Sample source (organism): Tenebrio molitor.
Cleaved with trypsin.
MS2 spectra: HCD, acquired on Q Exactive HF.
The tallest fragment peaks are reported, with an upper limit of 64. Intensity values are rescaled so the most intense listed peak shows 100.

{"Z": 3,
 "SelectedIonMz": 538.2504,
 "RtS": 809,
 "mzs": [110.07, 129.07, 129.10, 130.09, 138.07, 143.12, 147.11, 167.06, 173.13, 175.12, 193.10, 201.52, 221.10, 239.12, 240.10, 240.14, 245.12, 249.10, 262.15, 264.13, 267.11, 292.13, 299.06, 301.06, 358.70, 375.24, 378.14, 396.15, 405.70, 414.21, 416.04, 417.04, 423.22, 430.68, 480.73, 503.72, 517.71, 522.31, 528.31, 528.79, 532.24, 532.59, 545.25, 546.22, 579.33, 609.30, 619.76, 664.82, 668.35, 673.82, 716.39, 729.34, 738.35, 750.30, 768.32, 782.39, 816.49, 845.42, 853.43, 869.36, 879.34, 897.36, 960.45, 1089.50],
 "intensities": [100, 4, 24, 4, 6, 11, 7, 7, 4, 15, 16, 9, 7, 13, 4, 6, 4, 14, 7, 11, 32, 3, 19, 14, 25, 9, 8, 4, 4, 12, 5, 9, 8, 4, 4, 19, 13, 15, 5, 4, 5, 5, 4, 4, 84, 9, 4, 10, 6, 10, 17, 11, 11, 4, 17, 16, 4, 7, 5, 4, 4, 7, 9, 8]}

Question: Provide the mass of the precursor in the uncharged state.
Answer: In daltons, 1611.729, from (m/z − 1.00728) × 3.

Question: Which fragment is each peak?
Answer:
m/z 175.12: y1
m/z 262.15: y2
m/z 375.24: y3
m/z 522.31: y4
m/z 579.33: y5
m/z 716.39: y6
m/z 358.70: y6(2+)
m/z 845.42: y7
m/z 423.22: y7(2+)
m/z 960.45: y8
m/z 480.73: y8(2+)
m/z 1089.50: y9
m/z 545.25: y9(2+)
m/z 609.30: y10(2+)
m/z 673.82: y11(2+)
m/z 738.35: y12(2+)
m/z 267.11: b2
m/z 396.15: b3
m/z 768.32: b6
m/z 897.36: b7
m/z 517.71: b8(2+)
m/z 546.22: b9(2+)
m/z 619.76: b10(2+)
m/z 245.12: y2-17
m/z 414.21: y7-18(2+)
m/z 664.82: y11-18(2+)
m/z 729.34: y12-18(2+)
m/z 249.10: b2-18
m/z 378.14: b3-18
m/z 750.30: b6-18
m/z 879.34: b7-18
m/z 239.12: a2
m/z 532.24: prec-18(3+)
m/z 110.07: H immonium

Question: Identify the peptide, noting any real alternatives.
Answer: HEEKEDEHGFISR
Estimated probability: 99%